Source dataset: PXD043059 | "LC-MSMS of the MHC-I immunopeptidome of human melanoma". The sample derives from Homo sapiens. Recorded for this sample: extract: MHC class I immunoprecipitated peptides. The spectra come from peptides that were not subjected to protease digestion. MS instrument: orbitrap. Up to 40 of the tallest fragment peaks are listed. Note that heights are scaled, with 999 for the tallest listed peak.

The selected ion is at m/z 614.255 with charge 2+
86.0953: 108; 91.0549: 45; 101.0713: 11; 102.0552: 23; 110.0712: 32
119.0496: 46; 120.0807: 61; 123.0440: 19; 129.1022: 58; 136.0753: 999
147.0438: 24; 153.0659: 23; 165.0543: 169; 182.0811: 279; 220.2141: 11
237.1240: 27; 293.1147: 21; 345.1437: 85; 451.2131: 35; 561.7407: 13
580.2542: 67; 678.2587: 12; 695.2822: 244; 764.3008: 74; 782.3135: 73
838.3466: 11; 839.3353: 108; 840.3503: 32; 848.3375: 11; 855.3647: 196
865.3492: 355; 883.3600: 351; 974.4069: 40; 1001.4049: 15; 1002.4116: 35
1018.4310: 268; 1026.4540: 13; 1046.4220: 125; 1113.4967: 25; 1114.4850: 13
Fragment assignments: 136.0753 -> imm(Y), 865.3492 -> b7-H2O+, 883.3600 -> b7+, 182.0811 -> y1+, 1018.4310 -> a8+, 695.2822 -> b5+, 855.3647 -> a7+, 1046.4220 -> b8+, 345.1437 -> y2+, 764.3008 -> b6-H2O+, 782.3135 -> b6+, 580.2542 -> b4+, 451.2131 -> b3+, 102.0552 -> imm(E), 678.2587 -> b5-NH3+
First choice: RYMEDSTYY
Match confidence: 99%
Other candidates: n/a
PTMs: none
Elemental formula: C54H74N12O19S
Calculated mass: 1226.4914 Da
Cleavages seen: 6 of 8
From protein: Focal adhesion kinase 1 (PTK2, Q05397)